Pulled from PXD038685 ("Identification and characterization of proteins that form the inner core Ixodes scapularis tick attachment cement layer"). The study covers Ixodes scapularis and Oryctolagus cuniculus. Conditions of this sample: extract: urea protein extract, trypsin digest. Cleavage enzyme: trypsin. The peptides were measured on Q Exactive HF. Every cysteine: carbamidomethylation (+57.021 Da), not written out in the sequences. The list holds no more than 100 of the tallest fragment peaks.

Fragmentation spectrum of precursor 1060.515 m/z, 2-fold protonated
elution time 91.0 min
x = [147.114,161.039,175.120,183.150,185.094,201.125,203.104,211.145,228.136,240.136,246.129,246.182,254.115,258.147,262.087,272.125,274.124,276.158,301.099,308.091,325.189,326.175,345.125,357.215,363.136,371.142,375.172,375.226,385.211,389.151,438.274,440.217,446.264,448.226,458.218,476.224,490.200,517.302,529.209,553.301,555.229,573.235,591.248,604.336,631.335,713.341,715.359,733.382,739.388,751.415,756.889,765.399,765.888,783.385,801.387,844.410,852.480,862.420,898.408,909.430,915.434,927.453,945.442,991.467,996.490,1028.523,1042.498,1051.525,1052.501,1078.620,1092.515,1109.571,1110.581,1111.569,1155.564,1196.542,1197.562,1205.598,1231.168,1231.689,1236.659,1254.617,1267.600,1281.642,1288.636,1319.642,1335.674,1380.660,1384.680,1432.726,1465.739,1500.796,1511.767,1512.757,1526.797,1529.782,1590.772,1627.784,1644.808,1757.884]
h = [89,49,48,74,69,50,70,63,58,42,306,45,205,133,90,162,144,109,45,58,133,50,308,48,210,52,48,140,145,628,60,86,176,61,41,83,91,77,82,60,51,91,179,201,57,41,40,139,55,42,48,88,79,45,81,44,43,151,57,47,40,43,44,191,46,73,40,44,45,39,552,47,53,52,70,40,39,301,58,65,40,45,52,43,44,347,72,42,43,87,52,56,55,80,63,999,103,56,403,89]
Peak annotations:
mz,ion
147.114,y1
276.158,y2
375.226,y3
446.264,y4
517.302,y5
604.336,y6
733.382,y7
862.420,y8
991.467,y9
1092.515,y10
1205.598,y11
1319.642,y12
1432.726,y13
1529.782,y14
765.399,y14²⁺
1644.808,y15
1757.884,y16
203.104,b2
363.136,b3
476.224,b4
591.248,b5
801.387,b7
915.434,b8
1028.523,b9
258.147,y2-H2O
357.215,y3-H2O
844.410,y8-H2O
1511.767,y14-H2O
1512.757,y14-NH3
756.889,y14-NH3²⁺
1627.784,y15-NH3
185.094,b2-H2O
345.125,b3-H2O
573.235,b5-H2O
898.408,b8-NH3
448.226,a4
183.150,PL-CO internal
211.145,PL internal
228.136,LN internal
246.129,CI-CO internal
262.087,TC internal
274.124,CI internal
325.189,PLN internal
326.175,IDP internal
375.172,TCI internal
389.151,CID internal
438.274,PLNL internal
440.217,DPLN internal
490.200,TCID internal
Proposed sequence: TTCIDPLNLTEEESAAVEK (confidence 99%)
Modified residues: only the fixed ones; Intensity explained: 72%; Bond coverage: 17 of 18; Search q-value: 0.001; Order taken from the database: none